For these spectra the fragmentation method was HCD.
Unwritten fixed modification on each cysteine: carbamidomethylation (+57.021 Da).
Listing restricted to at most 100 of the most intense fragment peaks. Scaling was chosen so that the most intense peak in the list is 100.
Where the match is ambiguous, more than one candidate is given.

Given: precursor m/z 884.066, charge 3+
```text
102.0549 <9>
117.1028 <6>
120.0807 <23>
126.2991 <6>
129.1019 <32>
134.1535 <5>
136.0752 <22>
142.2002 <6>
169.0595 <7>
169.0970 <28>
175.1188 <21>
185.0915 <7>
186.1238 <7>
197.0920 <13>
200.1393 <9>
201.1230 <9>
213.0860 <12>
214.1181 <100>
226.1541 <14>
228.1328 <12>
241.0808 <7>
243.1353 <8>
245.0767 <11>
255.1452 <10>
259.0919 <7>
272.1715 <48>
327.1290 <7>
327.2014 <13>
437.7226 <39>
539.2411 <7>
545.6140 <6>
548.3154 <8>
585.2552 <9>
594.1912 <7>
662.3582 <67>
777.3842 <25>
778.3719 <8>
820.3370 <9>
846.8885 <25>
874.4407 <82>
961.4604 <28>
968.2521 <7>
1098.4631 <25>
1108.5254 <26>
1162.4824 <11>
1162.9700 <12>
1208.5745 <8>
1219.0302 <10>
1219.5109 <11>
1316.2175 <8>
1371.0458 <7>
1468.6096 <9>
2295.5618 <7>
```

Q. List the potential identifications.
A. VNLEDEEEPKDEDFSPDGGYIPR
Conf.: 99%
Alternatives: none found

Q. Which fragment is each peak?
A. 102.05 is imm(E) | 120.08 is imm(F) | 136.08 is imm(Y) | 175.12 is y1 | 185.09 is int(SP) | 186.12 is a2 | 197.09 is b2-NH3 | 200.14 is int(NL-CO) | 213.09 is int(PD) | 214.12 is b2 | 226.15 is int(PK) | 228.13 is int(NL) | 241.08 is int(EE-H2O) | 245.08 is int(ED) | 255.15 is y2-NH3 | 259.09 is int(EE) | 272.17 is y2 | 327.13 is int(PDGG) | 327.20 is b3 | 437.72 is y8++ | 548.32 is y4 | 662.36 is y6 | 777.38 is y7 | 846.89 is y15++ | 874.44 is y8 | 961.46 is y9 | 1108.53 is y10 | 1162.48 is y20++ | 1219.03 is y21++

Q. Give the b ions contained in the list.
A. b2 and b3.

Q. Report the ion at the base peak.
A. Ion: b2. m/z: 214.1181. Corresponds to the first 2 residues (VN), charge 1+.

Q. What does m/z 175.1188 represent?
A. For m/z 175.1188, the assignment is y1: the last residue (R), charge 1+.